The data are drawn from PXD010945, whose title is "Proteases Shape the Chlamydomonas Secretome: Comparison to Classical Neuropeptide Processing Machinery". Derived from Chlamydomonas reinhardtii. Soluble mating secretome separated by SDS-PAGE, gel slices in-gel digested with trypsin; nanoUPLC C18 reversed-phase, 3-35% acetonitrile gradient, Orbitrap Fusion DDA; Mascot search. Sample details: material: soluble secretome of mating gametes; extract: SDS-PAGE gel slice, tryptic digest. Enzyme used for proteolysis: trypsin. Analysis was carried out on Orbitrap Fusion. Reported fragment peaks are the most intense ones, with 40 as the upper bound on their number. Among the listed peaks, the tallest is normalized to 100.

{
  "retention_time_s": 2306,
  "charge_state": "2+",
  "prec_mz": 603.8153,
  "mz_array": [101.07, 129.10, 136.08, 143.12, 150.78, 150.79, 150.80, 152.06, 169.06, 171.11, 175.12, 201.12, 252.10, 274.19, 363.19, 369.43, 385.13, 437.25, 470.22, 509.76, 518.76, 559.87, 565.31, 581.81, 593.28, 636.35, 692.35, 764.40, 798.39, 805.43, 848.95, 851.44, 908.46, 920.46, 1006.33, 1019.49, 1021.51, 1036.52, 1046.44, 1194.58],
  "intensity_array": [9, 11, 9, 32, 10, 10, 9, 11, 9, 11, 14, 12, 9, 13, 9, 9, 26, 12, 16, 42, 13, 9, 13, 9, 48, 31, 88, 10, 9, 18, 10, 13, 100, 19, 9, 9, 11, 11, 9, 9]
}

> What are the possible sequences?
{"GLQGSQAQYVR": 0.99}

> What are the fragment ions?
101.07 (Q immonium), 136.08 (Y immonium), 143.12 (a2), 171.11 (b2), 175.12 (y1), 274.19 (y2), 437.25 (y3), 509.76 (y9-H2O++), 518.76 (y9++), 565.31 (y4), 636.35 (y5), 764.40 (y6), 851.44 (y7), 908.46 (y8), 1019.49 (y9-NH3), 1036.52 (y9)
Likely interfering peptide: EGTDIVTETDK/2 at m/z 604.29, with 363.19 (y3), 593.28 (y5), 692.35 (y6), 805.43 (y7), 920.46 (y8), 1021.51 (y9)